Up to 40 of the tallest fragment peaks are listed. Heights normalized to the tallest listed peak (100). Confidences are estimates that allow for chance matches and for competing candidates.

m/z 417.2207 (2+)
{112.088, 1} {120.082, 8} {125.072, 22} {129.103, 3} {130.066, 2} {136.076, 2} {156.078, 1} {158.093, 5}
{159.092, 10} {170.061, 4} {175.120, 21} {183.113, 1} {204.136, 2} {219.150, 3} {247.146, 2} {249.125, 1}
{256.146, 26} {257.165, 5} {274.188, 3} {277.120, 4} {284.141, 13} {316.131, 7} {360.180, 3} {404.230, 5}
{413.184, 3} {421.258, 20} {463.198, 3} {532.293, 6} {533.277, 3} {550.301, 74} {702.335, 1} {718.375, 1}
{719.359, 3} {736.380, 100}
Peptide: PWEFVR, probability 0.99
Formula: C41H56N10O9
Monoisotopic mass: 832.4232 Da
Precursor mass error: +4.4 ppm
Bond coverage: 5 of 5
Source protein: ATPase family gene 2 protein homolog B (AFG2B, Q9BVQ7)
Residues: 487-492
Taxon: Homo sapiens
Order not fixed by the main ion series: none
Marked peaks:
m/z 112.09: R-NH3 immonium
m/z 120.08: F immonium
m/z 158.09: y(1)-NH3
m/z 159.09: W immonium
m/z 175.12: y(1)
m/z 219.15: FV-CO internal
m/z 247.15: FV internal
m/z 249.13: EF-CO internal
m/z 256.15: a(2)
m/z 257.17: y(2)-NH3
m/z 274.19: y(2)
m/z 277.12: EF internal
m/z 284.14: b(2)
m/z 316.13: WE internal
m/z 360.18: y(5)-NH3++
m/z 404.23: y(3)-NH3
m/z 413.18: b(3)
m/z 421.26: y(3)
m/z 463.20: WEF internal
m/z 532.29: y(4)-H2O
m/z 533.28: y(4)-NH3
m/z 550.30: y(4)
m/z 718.38: y(5)-H2O
m/z 719.36: y(5)-NH3
m/z 736.38: y(5)

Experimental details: Sample: Homo sapiens. Fragmentation type: HCD.